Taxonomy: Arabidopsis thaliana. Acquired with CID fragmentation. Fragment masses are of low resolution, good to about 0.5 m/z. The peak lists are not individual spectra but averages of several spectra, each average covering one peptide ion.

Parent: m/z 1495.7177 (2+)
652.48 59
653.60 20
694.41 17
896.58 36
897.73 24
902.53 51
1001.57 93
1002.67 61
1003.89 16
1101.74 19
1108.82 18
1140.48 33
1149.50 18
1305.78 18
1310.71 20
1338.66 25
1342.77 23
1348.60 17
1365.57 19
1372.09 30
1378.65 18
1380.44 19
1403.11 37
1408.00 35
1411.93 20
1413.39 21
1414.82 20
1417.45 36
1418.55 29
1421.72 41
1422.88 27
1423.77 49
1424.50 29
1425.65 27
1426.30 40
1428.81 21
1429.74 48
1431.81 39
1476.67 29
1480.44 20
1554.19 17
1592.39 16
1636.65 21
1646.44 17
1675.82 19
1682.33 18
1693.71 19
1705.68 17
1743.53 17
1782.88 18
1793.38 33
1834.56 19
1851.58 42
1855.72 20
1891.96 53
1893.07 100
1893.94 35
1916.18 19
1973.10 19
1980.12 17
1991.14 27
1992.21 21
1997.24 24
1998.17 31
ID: Q[-17.0265]IVAIEGAHVPVLES[+79.9663]EDEDEDGLPIPK[+28.0313], 0.90
Modified residues: cyclisation to pyroglutamate on Q1, phosphorylation on S15 and dimethylation on K27 | Chemical formula: C129H205N30O49P | Theoretical neutral mass: 2989.4209 Da | Share of listed intensity explained: 40% | Order not fixed by the main ion series: Q1-G7, A8-H9, V12-L13, E14-D17, E18-D19, E20-D21, G22-K27
Explained peaks: y6 652.48, y8 896.58, y10 1140.48, y16 1893.07, b7 694.41, b9 902.53, b10 1001.57, b13 1310.71, y17-H3PO4 1891.96, y18-H3PO4 1991.14, b14-H2O 1421.72, b22-H3PO4²⁺ or y20²⁺ 1149.50, y6 M+1 653.60, y8 M+1 897.73, b10 M+1 1002.67, b14-H2O M+1 1422.88, y16 M+1 1893.94, y18-H3PO4 M+1 1992.21